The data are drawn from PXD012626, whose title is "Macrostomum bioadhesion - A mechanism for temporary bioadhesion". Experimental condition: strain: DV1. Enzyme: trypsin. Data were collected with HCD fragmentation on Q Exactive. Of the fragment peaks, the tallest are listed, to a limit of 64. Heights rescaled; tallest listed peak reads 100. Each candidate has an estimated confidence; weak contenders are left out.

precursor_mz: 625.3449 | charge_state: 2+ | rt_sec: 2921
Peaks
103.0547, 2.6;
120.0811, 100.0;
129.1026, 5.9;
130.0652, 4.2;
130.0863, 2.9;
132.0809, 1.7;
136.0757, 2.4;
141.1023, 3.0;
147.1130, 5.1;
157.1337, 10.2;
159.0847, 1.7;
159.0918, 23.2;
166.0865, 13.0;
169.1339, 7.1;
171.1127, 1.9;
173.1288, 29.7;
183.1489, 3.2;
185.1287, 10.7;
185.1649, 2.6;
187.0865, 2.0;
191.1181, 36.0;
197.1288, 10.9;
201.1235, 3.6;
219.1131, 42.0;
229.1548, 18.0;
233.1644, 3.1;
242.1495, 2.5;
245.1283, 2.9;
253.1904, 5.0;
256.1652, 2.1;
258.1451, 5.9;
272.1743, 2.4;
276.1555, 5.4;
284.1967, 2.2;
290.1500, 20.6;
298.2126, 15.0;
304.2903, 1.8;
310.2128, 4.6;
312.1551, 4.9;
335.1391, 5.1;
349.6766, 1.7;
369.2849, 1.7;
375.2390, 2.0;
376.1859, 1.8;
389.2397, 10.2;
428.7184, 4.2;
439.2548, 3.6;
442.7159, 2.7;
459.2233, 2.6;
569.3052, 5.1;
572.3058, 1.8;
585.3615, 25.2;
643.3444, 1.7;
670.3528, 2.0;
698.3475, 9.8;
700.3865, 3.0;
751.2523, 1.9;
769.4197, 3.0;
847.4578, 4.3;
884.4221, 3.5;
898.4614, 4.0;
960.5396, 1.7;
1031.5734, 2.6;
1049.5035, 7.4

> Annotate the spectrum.
mz,ion
147.11,y1
276.16,y2
389.24,y3
585.36,y5
700.39,y6
847.46,y7
960.54,y8
1031.57,y9
219.11,b2
290.15,b3
129.10,y1-H2O
130.09,y1-NH3
258.15,y2-H2O
191.12,a2
157.13,internal AL-CO
169.13,internal PV-CO
185.13,internal AL
197.13,internal PV
256.17,internal AAL
310.21,internal PVI
312.16,internal DPV
376.19,internal LFD
439.25,internal PVIE
459.22,internal FDPV
120.08,imm F

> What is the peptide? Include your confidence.
1. FAALFDPVIEK	99%

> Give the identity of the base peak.
The signal at m/z 120.0811 corresponds to imm F, namely the immonium ion of phenylalanine.

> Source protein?
Arginine kinase (A0A1I8IA01), residues 105 to 115 (not unique: other genes encoding it, 4).